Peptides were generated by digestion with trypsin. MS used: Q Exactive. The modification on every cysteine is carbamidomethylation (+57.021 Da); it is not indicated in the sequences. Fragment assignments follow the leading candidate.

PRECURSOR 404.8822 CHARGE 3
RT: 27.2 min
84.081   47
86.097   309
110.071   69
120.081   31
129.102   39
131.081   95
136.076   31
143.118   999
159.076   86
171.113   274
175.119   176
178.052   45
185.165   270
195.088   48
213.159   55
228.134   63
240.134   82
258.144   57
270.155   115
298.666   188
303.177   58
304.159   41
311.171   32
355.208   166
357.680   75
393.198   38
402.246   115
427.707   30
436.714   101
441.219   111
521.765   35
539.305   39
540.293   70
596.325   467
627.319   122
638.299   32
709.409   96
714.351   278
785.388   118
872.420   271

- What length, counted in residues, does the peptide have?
  12 residues in total.

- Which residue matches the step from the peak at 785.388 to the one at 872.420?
  The observed gap, 87.032, agrees with the residue mass of serine (S), 87.032.

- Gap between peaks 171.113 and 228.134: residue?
  The residue matching the gap of 57.021 is glycine (G), residue mass 57.021.

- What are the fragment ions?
  86.10 is imm L/I; 110.07 is imm H; 131.08 is int. SA-CO; 143.12 is a(2); 159.08 is int. SA; 171.11 is b(2); 175.12 is y(1); 228.13 is b(3); 240.13 is int. GLS-H2O; 258.14 is int. GLS; 304.16 is y(2); 357.68 is y(6)^2; 393.20 is y(7)^2; 427.71 is y(8)-H2O^2; 436.71 is y(8)^2; 441.22 is y(3); 521.77 is y(10)^2; 540.29 is y(4); 627.32 is y(5); 714.35 is y(6); 785.39 is y(7); 872.42 is y(8)

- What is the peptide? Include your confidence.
  AVGLSASSVHER, probability 0.99